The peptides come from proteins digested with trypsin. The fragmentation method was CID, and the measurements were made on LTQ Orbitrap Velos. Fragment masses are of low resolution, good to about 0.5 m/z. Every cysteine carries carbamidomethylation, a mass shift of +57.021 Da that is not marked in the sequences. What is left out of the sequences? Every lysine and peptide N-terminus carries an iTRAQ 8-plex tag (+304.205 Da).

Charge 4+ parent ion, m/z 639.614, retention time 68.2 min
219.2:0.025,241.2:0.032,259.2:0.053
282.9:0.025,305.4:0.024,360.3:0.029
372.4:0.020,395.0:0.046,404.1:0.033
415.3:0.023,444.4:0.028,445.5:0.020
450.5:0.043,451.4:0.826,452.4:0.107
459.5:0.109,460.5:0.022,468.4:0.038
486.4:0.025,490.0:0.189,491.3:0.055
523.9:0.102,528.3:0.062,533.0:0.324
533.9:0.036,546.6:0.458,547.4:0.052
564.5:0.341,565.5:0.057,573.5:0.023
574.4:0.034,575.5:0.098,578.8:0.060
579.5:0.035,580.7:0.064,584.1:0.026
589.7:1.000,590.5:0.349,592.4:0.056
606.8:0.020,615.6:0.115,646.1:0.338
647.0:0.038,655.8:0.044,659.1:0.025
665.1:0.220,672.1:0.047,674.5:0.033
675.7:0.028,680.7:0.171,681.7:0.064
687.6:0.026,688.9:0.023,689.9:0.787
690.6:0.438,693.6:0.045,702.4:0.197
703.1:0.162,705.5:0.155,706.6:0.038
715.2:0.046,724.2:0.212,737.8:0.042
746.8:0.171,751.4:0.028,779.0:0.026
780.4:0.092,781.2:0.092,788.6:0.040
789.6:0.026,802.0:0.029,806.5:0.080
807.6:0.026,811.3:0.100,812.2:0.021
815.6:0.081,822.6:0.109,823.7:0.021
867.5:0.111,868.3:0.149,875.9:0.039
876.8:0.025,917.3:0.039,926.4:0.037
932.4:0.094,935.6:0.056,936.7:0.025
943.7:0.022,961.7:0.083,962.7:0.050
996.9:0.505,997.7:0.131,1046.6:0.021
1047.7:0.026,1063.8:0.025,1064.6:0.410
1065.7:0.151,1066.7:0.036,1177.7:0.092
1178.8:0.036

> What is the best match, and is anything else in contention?
ADTLTEEILSSIREELK, 99%

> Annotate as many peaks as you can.
451.4 → y1
452.4 → y1 iso1
490.0 → y5++
491.3 → b2
533.0 → b7++
546.6 → y6++ or y2-H2O
564.5 → y2
565.5 → y2 iso1
574.4 → b3-H2O
589.7 → b8++
592.4 → b3
646.1 → b9++
680.7 → b10-H2O++
693.6 → y3
705.5 → b4
706.6 → b4 iso1
724.2 → b11-H2O++
746.8 → y10++
788.6 → b5-H2O
806.5 → b5
807.6 → b5 iso1
811.3 → y11++
822.6 → y4
823.7 → y4 iso1
867.5 → b13++
932.4 → b14++
935.6 → b6
936.7 → b6 iso1
961.7 → y5-NH3
962.7 → y5-NH3 iso1
996.9 → b15++
1046.6 → b7-H2O
1064.6 → b7
1065.7 → b7 iso1
1177.7 → b8

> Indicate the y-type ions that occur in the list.
y1, y2, y3, y4, y5, y10 and y11.